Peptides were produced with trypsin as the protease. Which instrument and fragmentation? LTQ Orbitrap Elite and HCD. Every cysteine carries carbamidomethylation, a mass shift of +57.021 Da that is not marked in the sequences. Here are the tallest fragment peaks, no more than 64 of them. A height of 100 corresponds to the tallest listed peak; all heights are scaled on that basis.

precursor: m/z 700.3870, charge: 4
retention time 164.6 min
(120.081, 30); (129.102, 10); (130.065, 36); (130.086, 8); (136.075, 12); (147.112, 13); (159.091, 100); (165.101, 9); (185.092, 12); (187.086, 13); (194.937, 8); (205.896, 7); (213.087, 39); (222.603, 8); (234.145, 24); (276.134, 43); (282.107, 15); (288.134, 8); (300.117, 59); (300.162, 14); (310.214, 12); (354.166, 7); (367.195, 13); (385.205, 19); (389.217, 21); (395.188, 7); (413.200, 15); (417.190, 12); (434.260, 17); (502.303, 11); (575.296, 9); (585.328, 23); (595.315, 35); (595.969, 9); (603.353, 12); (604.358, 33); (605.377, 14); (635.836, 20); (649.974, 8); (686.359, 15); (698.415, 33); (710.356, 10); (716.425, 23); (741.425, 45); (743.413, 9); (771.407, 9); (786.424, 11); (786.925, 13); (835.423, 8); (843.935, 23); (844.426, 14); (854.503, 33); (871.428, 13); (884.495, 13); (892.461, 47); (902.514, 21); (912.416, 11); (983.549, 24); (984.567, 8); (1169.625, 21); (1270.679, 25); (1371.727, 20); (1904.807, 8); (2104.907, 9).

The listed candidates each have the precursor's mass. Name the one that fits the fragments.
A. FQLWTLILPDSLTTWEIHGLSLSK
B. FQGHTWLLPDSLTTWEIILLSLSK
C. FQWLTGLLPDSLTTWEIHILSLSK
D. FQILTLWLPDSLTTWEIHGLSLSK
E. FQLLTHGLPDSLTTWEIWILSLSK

Best fit: D

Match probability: 99%
Explained peaks: {"y1": 147.112, "y2": 234.145, "y4": 434.260, "y6": 604.358, "y7": 741.425, "y8": 854.503, "y9": 983.549, "y10": 1169.625, "y10++": 585.328, "y11": 1270.679, "y11++": 635.836, "y12": 1371.727, "y12++": 686.359, "y14++": 786.424, "y15++": 843.935, "y16++": 892.461, "y16+++": 595.315, "y23+++": 884.495, "b2": 276.134, "b3": 389.217, "b4": 502.303, "b5": 603.353, "b6": 716.425, "b7": 902.514, "y1-H2O": 129.102, "y1-NH3": 130.086, "y15-NH3++": 835.423, "b6-H2O": 698.415, "internal-PD-CO": 185.092, "internal-PD": 213.087, "internal-PDS-H2O": 282.107, "internal-TW": 288.134, "internal-PDS": 300.117, "internal-LPDS": 413.200, "immonium F": 120.081, "immonium W": 159.091, "y14++ 13C": 786.925}